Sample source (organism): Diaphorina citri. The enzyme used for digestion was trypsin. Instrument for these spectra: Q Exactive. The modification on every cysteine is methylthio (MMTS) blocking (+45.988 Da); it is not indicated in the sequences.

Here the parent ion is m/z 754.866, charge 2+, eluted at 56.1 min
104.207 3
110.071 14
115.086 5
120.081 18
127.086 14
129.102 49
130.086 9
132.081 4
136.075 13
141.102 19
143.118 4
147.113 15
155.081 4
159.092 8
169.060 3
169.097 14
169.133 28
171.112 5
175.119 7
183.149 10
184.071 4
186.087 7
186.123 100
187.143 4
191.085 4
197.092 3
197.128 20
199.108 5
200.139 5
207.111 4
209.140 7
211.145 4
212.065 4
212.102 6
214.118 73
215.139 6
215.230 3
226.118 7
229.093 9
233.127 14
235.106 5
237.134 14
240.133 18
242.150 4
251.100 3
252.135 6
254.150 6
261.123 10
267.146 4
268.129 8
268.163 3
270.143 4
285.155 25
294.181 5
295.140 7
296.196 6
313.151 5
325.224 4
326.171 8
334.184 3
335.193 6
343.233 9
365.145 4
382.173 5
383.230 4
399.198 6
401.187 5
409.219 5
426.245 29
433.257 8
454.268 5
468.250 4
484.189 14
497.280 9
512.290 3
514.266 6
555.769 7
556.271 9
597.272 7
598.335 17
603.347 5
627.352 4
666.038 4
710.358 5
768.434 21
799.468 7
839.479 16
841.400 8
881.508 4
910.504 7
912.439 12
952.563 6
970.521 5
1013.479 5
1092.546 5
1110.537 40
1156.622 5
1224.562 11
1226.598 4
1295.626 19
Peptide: NVANPTAMLLCSTK
Confidence: 0.99
Modified residues: only the fixed ones; Molecular formula: C62H109N17O20S3; Share of listed intensity explained: 45%; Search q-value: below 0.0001; From protein: Isocitrate dehydrogenase [NAD] subunit, mitochondrial (LOC103514456, A0A1S3DA33); Protein positions: 313-326; Taxon: Diaphorina citri; Stretches of unproven order: N1-V2, S12-T13
Interpreted peaks:
y1-18: 129.102
y1-17: 130.086
y1: 147.113
a2: 186.123
b2-17: 197.092
b2: 214.118
int. PTA-18: 252.135
b3-18: 267.146
b3-17: 268.129
int. PTA: 270.143
b3: 285.155
int. NPT-18: 295.140
int. NPT: 313.151
y3: 335.193
b4-17: 382.173
b4: 399.198
int. PTAM: 401.187
y4: 484.189
int. PTAML: 514.266
y10^2: 555.769
y10^2 13C: 556.271
y5: 597.272
int. PTAMLL: 627.352
y6: 710.358
y7: 841.400
y8: 912.439
y9: 1013.479
y10: 1110.537
y12: 1295.626